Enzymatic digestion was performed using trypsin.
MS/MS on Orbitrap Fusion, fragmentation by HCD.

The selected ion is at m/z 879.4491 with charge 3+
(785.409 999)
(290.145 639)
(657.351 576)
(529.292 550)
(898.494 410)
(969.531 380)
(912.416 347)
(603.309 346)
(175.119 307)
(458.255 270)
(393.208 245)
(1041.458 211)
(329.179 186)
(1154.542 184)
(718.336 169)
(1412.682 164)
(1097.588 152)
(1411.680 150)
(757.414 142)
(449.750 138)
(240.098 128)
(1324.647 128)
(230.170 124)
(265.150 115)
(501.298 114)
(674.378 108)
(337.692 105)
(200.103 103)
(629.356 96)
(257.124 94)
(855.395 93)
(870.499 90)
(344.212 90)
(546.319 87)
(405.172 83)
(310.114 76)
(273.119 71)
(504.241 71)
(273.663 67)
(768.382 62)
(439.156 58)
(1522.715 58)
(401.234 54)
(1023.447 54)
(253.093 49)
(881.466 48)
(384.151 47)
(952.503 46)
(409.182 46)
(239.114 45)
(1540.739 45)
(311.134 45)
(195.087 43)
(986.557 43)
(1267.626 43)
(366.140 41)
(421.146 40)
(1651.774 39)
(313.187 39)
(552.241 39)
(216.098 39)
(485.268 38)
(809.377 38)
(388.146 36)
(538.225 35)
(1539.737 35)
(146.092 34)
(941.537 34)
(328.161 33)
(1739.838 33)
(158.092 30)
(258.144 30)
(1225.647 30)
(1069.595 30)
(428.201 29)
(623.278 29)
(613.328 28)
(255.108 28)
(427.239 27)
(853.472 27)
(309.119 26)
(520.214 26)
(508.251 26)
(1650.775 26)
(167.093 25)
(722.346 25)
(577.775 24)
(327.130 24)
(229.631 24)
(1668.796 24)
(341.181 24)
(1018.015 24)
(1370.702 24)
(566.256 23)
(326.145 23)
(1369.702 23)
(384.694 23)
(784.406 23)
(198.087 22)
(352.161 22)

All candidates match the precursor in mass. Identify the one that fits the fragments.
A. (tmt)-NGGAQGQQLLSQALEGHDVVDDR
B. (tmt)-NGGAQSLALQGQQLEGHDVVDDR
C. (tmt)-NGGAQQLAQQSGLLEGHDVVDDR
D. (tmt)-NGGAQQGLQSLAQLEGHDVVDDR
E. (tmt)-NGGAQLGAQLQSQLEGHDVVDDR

Candidate C. Ion matches (b and y): 17 for A, 17 for B, 27 for C, 18 for D and 18 for E.

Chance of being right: 99%
Explained peaks: y1 175.119; y2 290.145; y3 405.172; y4 504.241; y5 603.309; y6 718.336; y7 855.395; y7^2 428.201; y8 912.416; y9 1041.458; y10 1154.542; y10^2 577.775; y11 1267.626; y12 1324.647; y13 1411.680; y14 1539.737; b1 344.212; b2 401.234; b3 458.255; b4 529.292; b5 657.351; b6 785.409; b7 898.494; b8 969.531; b9 1097.588; b10 1225.647; b12 1369.702; y1-17 158.092; y2-17 273.119; y3-17 388.146; y9-18 1023.447; y14-17 1522.715; y15-17 1650.775; b6-17 768.382; b7-17 881.466; b8-17 952.503; a4 501.298; a5 629.356; a6 757.414; a7 870.499; a8 941.537; a9 1069.595; int. GH-28 167.093; int. GH 195.087; int. QS-18 198.087; int. AQ 200.103; int. QS 216.098; int. HD 253.093; int. QQ 257.124; int. SGL 258.144; int. GHD 310.114; int. QLA 313.187; int. AQQ 328.161; int. HDV 352.161; int. GHDV 409.182; int. EGHD 439.156; intact tag 230.170; b12 isotope 1370.702; y13 isotope 1412.682; y14 isotope 1540.739; y15-17 isotope 1651.774